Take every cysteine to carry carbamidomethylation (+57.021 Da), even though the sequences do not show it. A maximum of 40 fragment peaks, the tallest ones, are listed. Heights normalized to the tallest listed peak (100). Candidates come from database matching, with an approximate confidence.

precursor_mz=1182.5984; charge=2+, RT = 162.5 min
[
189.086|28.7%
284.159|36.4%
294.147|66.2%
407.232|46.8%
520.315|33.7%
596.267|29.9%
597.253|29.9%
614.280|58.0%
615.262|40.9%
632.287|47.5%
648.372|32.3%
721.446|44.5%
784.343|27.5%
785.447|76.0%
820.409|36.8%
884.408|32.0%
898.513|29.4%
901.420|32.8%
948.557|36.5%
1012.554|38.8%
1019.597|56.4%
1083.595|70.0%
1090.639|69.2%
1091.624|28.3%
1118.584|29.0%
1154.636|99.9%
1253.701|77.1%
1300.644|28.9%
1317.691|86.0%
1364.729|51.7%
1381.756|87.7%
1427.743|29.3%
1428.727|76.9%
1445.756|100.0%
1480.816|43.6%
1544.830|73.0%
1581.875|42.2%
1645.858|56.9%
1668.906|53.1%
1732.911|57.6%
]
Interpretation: STLDNTSTVQYAANIHQLLM(ox)K (99%)
Elemental formula: C101H166N28O35S | Share of listed intensity explained: 78% | Bond coverage: 14 of 20 | Source protein: Dynein light chain roadblock (dynlrb1, Q7ZUX8) | Neutral mass: 2363.182 Da | Order taken from the database: S1-T2, L3-T6, I15-H16, M20-K21
Matched peaks:
- b2+, 189.086
- b3-H2O+, 284.159
- y2+, 294.147
- y3+, 407.232
- y4+, 520.315
- b6-H2O+, 614.280
- b6-NH3+, 615.262
- b6+, 632.287
- y5+, 648.372
- y7+, 898.513
- b9-H2O+, 901.420
- y8-CH4SO+, 948.557
- y8+, 1012.554
- y9-CH4SO+, 1019.597
- y9+, 1083.595
- y10-CH4SO+, 1090.639
- y10+, 1154.636
- y11-CH4SO+, 1253.701
- y11+, 1317.691
- y12-CH4SO+, 1381.756
- y12-NH3+, 1428.727
- y12+, 1445.756
- y13-CH4SO+, 1480.816
- y13+, 1544.830
- y14-CH4SO+, 1581.875
- y14+, 1645.858
- y15-CH4SO+, 1668.906
- y15+, 1732.911

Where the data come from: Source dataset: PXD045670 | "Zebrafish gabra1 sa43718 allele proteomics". The material is from Danio rerio. Sample conditions: material: whole brain homogenate. The digesting enzyme was trypsin. Mass spectrometer used: Q Exactive.